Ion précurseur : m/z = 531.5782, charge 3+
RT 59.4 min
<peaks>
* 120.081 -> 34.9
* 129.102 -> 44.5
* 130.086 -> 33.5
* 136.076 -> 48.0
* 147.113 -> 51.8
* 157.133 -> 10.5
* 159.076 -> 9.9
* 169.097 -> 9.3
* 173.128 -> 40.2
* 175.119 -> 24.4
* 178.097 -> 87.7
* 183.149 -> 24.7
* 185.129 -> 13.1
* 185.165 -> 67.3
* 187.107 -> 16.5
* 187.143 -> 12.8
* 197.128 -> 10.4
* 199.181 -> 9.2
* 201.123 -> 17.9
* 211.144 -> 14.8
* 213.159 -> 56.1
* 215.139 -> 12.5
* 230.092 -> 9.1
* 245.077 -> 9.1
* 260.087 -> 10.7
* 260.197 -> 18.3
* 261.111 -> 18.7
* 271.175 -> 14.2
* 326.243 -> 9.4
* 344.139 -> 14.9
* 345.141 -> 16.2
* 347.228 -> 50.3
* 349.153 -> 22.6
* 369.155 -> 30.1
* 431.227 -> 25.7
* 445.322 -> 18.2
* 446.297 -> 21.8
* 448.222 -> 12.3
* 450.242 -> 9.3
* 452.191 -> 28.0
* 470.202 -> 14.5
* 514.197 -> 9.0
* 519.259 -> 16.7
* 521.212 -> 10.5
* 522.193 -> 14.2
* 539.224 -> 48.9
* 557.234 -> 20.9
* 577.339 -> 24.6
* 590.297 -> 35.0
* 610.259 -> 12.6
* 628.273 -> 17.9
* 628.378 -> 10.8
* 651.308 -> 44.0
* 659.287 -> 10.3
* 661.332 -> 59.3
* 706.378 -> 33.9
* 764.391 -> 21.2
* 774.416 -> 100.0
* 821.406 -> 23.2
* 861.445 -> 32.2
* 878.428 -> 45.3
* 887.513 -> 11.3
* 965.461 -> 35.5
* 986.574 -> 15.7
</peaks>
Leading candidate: (+42.01)-YYTSASGDEMVSLK (highly likely, 90%)
Protein: Heat shock protein HSP 90-alpha (HSP90AA1, P07900)
Location: 465-478
Protein's organism: Homo sapiens
Assignments: 129.102 is y1-H2O; 130.086 is y1-NH3; 136.076 is imm(Y); 147.113 is y1; 215.139 is y4-NH3²⁺; 260.087 is int SGD; 260.197 is y2; 347.228 is y3; 446.297 is y4; 577.339 is y5; 706.378 is y6; 821.406 is y7; 878.428 is y8; 965.461 is y9

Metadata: Sample: Homo sapiens. Conditions of this sample: run type: fraction series; strain: HEK293; material: cells; dose: 250 µg peptide; fraction: 04. The protease here was trypsin. Fragmented using HCD.